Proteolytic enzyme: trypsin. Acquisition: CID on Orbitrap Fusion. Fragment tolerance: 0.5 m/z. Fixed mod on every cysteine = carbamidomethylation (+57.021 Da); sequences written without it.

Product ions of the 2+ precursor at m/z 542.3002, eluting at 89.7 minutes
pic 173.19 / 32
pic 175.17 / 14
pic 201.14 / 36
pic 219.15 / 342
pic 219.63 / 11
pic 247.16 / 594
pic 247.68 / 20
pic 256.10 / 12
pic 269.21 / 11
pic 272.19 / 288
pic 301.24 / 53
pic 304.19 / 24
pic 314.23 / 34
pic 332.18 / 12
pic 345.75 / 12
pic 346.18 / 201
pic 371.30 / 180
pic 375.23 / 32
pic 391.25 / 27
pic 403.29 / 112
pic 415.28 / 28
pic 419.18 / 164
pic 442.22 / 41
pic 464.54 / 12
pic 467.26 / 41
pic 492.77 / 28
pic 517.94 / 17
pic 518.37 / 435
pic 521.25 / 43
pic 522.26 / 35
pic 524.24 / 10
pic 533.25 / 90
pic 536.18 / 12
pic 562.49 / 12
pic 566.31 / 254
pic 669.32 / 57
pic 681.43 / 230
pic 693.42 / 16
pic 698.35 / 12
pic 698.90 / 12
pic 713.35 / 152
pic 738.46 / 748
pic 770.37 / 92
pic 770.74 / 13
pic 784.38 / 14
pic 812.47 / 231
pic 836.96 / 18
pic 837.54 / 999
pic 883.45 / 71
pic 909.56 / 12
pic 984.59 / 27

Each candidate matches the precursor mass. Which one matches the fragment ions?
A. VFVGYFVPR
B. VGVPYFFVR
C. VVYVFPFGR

The answer is A.

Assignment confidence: firm
Fragment ions: y1 at 175.17; y2 at 272.19; y3 at 371.30; y4 at 518.37; y5 at 681.43; y6 at 738.46; y7 at 837.54; y7^2+ at 419.18; y8 at 984.59; y8^2+ at 492.77; b2 at 247.16; b3 at 346.18; b4 at 403.29; b5 at 566.31; b6 at 713.35; b7 at 812.47; b8 at 909.56; a2 at 219.15; a4 at 375.23; precursor-H2O^2+ at 533.25